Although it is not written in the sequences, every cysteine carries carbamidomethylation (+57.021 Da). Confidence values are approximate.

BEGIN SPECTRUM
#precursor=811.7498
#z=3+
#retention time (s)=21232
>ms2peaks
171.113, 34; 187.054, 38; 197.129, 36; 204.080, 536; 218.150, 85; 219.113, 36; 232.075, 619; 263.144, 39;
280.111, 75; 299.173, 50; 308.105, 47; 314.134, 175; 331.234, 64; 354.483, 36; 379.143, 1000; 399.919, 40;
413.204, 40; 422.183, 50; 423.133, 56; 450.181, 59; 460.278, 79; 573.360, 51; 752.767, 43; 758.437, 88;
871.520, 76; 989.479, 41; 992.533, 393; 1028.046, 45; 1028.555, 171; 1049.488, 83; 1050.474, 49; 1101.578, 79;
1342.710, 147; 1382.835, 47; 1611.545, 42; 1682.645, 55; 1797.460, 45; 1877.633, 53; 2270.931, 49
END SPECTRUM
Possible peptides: {"CAFAPTDVTKEQDVLNAIELAK": "high, 90%"}
Elemental formula: C106H173N27O36S | Calculated monoisotopic mass: 2432.2257 Da | Precursor mass error: +0.8 ppm | Explained intensity: 77% | Bonds covered: 10 of 21 | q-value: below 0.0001 | Measured neutral mass: 2432.228 Da
Marked peaks: 379.143 = b3 | 232.075 = b2 | 204.080 = a2 | 992.533 = y18++ | 314.134 = int. PTD | 1342.710 = y12 | 758.437 = y7 | 218.150 = y2 | 460.278 = y4 | 1101.578 = y20++ | 871.520 = y8 | 331.234 = y3 | 450.181 = b4 | 573.360 = y5 | 299.173 = int. LNA | 422.183 = a4 | 1028.046 = y19++ | 413.204 = int. PTDV | 219.113 = int. AF

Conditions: The biological source of the sample is Trichoplax sp. H2. The sample: material: whole animals. The protease here was trypsin. Instrument: Q Exactive; fragmentation: HCD.